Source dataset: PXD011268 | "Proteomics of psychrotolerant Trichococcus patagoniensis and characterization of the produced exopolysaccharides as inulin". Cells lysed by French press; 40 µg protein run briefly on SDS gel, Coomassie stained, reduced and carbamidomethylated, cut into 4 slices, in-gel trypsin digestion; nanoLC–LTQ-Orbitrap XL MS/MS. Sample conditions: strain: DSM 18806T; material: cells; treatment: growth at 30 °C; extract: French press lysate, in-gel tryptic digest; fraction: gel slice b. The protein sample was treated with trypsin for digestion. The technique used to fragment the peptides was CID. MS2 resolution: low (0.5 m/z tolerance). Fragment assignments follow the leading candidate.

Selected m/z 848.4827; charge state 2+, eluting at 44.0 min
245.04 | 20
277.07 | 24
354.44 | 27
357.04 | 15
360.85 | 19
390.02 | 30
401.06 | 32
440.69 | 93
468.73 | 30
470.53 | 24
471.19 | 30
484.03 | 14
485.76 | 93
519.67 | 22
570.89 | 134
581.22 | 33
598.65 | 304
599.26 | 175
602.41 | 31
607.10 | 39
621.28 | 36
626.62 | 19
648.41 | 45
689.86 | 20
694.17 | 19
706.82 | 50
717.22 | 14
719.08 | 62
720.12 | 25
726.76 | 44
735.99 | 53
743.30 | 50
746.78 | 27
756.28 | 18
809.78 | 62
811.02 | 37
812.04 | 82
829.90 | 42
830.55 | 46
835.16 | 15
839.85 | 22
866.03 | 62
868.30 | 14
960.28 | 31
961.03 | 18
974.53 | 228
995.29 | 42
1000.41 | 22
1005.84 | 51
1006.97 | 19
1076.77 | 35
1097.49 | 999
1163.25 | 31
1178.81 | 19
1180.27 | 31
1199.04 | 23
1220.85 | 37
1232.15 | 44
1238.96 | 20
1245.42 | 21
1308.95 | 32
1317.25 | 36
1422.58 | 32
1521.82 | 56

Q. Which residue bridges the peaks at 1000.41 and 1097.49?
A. gap=97.08; residue=proline (P); residue mass=97.05

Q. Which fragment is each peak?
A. 1000.41 [y9] | 1097.49 [y10 +P] | 599.26 [b5] | 995.29 [b9] | 1422.58 [b13] | 1521.82 [b14 +V] | 581.22 [b5-H2O]

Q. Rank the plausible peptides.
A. ILQMIPGLENAEIVR (0.99)

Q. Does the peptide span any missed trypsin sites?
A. None were missed.

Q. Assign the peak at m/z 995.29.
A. Assignment for m/z 995.29: b9, i.e. the first 9 residues (ILQMIPGLE), charge 1+.

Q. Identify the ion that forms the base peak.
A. m/z 1097.49, ion y10, the last 10 residues (PGLENAEIVR), charge 1+.